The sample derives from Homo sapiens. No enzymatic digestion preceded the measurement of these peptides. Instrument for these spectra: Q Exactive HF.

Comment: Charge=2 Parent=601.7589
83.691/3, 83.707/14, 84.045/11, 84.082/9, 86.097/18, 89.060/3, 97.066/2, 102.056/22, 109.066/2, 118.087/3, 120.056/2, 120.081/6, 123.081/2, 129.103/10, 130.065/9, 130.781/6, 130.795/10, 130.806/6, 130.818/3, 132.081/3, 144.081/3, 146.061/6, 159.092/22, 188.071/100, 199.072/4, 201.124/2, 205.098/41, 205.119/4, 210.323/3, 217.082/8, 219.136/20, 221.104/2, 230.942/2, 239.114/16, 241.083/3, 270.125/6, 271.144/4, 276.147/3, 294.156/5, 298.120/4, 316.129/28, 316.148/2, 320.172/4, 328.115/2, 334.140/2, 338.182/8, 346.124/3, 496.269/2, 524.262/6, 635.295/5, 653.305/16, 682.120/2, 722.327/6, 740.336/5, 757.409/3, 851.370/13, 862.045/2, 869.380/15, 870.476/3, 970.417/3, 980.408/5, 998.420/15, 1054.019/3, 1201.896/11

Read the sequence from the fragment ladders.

Neutral mass 1201.503 Da (precursor m/z 601.7589, 2+).

Starting from a proton (1.007), the b series reads from the N-terminus:
b2 239.114: +238.107 = maybe H + T; order not shown
b3 338.182: +99.068 = V
b4 524.262: +186.080 = W
b5 653.305: +129.043 = E
b6 740.336: +87.031 = S
b7 869.380: +129.044 = E
b8 998.420: +129.040 = E
Subtracting water and the last b ion from MH+: 186.08 = W

Together the steps give [gap 238.107]VWESEEW, with each open stretch written as its mass.

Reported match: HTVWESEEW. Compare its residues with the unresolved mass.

HT weighs 238.107, for the gap of 238.107.
The peptide's calculated mass is 1201.504 Da.

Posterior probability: 99%
Assigned peaks: imm. E-H2O at 84.05, imm. E at 102.06, imm. W at 159.09, y1 at 205.10, b2-H2O at 221.10, b2 at 239.11, y2-H2O at 316.13, b3-H2O at 320.17, int ESE-H2O at 328.12, y2 at 334.14, b3 at 338.18, int ESE at 346.12, a4 at 496.27, b4 at 524.26, b5-H2O at 635.30, b5 at 653.31, b6-H2O at 722.33, b6 at 740.34, b7-H2O at 851.37, b7 at 869.38, b8-H2O at 980.41, b8 at 998.42